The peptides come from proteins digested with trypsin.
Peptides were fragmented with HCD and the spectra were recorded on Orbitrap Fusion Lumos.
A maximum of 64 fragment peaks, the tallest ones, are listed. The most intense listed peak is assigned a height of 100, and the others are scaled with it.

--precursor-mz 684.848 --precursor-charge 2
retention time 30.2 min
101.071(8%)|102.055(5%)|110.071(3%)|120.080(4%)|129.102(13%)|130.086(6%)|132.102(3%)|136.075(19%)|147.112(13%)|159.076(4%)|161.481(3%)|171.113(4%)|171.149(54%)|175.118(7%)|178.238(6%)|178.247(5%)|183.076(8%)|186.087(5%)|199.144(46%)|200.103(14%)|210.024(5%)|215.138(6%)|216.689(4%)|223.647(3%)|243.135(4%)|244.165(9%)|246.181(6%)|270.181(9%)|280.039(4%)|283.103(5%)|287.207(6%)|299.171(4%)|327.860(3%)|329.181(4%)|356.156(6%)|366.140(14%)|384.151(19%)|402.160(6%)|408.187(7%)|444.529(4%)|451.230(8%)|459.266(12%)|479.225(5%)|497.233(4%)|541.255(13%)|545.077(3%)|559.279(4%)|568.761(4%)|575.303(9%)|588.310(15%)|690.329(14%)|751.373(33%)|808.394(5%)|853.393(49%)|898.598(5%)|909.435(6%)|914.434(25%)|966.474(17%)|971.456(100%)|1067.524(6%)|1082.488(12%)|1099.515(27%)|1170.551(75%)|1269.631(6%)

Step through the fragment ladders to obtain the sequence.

Precursor m/z = 684.848, charge = 2+, neutral mass = 1367.681 Da.

y ladder from the C-terminus, baseline water + proton = 19.018:
y1 175.118: +156.100 = R
y(n) 459.266: +284.148 = a gap, perhaps Q + R
y(n) 588.310: +129.044 = E
y(n) 751.373: +163.063 = Y
y(n) 914.434: +163.061 = Y
y(n) 971.456: +57.022 = G
y(n) 1099.515: +128.059 = Q
y(n) 1170.551: +71.036 = A
y(n) 1269.631: +99.080 = V
Spacing between the final y ion and MH+: 99.06 = V

b series, N-terminal end first, starting from the mass of a proton (1.007):
b2 199.144: +198.137 = a gap consistent with V + V
b3 270.181: +71.037 = A

From these steps alone: VVAQGYYE<gap 284.148>R.

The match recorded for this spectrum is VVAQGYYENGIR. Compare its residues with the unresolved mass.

- NGI: calculated 284.148, observed 284.148
Total: 1367.683 Da calculated, 1367.681 Da from the precursor.

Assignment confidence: confident, 99%
Labelled peaks:
| m/z | ion |
|---|---|
| 101.07 | Imm-Q |
| 102.06 | Imm-E |
| 136.08 | Imm-Y |
| 171.11 | VA internal |
| 171.15 | a2 |
| 175.12 | y1 |
| 186.09 | QG internal |
| 199.14 | b2 |
| 200.10 | AQ internal |
| 270.18 | b3 |
| 299.17 | VAQ internal |
| 459.27 | y4 |
| 541.26 | y9-H2O++ |
| 588.31 | y5 |
| 751.37 | y6 |
| 914.43 | y7 |
| 971.46 | y8 |
| 1082.49 | y9-NH3 |
| 1099.52 | y9 |
| 1170.55 | y10 |
| 1269.63 | y11 |
Apparently also in the isolation window: EGNTIYDAEEVK, 2+, precursor 684.32. Ions: y1 147.11, y2 246.18, b4 402.16, y5 575.30, y6 690.33, y7 853.39, y8 966.47, y9 1067.52